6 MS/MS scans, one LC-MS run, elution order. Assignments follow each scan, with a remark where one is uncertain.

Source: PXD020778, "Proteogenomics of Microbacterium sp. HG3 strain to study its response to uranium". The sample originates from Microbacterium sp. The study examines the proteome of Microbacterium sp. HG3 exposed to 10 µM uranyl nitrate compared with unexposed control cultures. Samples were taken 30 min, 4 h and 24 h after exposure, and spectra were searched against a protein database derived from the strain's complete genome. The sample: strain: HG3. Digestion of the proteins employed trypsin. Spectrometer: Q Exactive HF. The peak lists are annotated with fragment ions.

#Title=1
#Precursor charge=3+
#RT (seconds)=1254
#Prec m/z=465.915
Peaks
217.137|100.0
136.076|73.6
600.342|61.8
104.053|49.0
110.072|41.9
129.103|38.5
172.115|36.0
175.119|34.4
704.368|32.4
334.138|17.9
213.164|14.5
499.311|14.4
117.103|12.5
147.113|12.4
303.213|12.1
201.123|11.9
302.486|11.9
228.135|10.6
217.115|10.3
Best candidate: no reliable match

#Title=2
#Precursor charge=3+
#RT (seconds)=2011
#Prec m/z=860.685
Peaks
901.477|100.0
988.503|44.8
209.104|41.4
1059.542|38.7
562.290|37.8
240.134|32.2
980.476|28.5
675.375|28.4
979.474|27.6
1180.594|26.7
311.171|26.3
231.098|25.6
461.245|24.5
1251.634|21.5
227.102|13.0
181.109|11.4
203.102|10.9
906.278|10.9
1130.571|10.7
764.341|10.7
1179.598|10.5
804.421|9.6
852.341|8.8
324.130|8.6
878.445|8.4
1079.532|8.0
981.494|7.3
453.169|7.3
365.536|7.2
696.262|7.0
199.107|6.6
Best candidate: none found

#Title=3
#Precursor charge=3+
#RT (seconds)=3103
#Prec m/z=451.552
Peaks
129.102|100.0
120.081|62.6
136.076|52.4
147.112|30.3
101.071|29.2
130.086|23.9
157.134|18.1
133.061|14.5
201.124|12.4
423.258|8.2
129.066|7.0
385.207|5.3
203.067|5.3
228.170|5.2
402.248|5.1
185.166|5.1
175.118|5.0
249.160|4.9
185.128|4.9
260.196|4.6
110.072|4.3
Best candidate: none found

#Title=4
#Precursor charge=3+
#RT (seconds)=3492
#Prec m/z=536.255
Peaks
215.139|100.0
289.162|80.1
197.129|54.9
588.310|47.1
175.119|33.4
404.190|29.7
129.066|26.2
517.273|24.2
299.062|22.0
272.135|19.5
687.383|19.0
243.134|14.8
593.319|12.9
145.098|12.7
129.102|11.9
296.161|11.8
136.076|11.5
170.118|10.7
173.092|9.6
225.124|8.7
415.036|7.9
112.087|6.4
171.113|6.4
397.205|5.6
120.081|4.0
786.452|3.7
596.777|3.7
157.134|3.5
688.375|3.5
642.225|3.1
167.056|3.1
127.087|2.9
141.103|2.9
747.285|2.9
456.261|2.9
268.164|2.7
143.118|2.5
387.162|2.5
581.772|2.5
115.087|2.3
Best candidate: no peptide assigned

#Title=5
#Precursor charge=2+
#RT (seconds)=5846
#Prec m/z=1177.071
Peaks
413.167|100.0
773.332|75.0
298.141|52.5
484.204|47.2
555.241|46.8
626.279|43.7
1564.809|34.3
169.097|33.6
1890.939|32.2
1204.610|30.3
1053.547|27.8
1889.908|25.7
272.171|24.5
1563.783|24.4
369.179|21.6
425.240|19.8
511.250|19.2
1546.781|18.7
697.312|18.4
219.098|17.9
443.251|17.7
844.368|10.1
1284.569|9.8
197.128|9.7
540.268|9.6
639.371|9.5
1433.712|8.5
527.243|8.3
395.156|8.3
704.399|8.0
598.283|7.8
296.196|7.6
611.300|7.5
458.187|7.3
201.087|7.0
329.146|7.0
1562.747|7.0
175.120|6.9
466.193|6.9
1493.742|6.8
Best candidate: unidentified

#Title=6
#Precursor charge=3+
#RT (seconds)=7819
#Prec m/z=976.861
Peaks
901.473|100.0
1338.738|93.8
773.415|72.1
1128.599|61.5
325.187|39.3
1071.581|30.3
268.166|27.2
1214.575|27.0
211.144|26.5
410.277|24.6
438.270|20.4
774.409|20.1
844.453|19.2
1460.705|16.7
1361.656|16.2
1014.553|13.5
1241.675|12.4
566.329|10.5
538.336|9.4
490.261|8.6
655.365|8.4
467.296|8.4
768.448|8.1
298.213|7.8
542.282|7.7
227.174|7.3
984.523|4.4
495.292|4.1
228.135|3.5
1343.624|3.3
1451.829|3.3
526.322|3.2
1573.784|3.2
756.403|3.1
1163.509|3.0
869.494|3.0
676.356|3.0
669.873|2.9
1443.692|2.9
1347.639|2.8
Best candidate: no reliable match